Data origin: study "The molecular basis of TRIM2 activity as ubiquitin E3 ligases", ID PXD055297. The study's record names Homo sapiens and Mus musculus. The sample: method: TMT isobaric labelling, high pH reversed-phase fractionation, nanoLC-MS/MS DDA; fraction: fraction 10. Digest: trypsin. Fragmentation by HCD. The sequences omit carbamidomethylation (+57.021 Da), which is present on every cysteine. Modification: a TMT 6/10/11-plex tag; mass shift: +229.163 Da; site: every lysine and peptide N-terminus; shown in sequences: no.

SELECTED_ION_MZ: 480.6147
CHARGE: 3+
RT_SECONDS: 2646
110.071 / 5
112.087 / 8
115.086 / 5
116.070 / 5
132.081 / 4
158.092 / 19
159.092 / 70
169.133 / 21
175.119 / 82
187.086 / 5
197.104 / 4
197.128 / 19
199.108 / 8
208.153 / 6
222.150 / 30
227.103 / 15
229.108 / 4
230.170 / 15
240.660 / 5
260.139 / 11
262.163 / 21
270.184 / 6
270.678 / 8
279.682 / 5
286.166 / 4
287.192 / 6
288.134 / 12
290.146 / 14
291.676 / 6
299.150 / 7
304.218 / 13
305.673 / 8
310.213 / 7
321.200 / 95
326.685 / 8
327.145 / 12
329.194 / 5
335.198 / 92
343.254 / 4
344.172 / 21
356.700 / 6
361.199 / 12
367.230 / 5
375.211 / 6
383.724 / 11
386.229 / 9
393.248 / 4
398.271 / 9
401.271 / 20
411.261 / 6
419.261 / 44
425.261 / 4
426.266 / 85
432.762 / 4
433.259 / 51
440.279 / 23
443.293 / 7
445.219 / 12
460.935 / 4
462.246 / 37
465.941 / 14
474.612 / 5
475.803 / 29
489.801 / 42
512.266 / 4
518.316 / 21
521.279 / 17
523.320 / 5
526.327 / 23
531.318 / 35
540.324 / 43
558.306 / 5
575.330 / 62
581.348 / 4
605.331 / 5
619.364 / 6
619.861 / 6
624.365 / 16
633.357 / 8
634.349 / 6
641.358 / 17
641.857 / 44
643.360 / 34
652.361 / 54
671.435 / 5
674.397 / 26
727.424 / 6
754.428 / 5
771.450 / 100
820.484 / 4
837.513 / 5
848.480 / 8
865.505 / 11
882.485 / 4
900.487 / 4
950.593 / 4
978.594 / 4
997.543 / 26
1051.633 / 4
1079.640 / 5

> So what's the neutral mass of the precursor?
(m/z − 1.00728) × 3 = 1438.822 Da.

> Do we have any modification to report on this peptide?
Modifications to report: none.

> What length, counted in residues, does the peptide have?
Residue count: 10.

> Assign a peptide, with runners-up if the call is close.
GRPEPVITWR
Est. probability: 99%

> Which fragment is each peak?
mz,ion
112.087,imm R-NH3
158.092,y(1)-NH3
159.092,imm W
169.133,internal PV-CO
175.119,y(1)
197.128,internal PV
199.108,internal PE-CO
222.150,b(2)++
227.103,internal PE
230.170,intact tag
260.139,internal TW-CO
262.163,b(3)-NH3++
270.678,b(3)++
287.192,b(1)
288.134,internal TW
310.213,internal PVI
326.685,b(4)-NH3++
335.198,b(4)++
344.172,y(2)-NH3
361.199,y(2)
375.211,b(5)-NH3++
383.724,b(5)++
386.229,y(6)++
411.261,internal PVIT
426.266,b(2)-NH3
433.259,b(6)++
443.293,b(2)
445.219,y(3)-NH3
462.246,y(3)
474.612,prec-H2O+++
489.801,b(7)++
523.320,b(3)-NH3
531.318,b(8)-H2O++
540.324,b(8)++
558.306,y(4)-NH3
575.330,y(4)
652.361,b(4)-NH3
674.397,y(5)
754.428,y(6)-NH3
771.450,y(6)
837.513,a(6)
848.480,b(6)-NH3
865.505,b(6)
882.485,y(7)-H2O
900.487,y(7)
950.593,a(7)
978.594,b(7)
997.543,y(8)
1079.640,b(8)

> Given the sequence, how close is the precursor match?
The mass error is -1.7 ppm, as the calculated m/z is 480.6155.

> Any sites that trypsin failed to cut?
There are none.

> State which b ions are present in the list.
b1, b2, b3, b4, b5, b6, b7 and b8.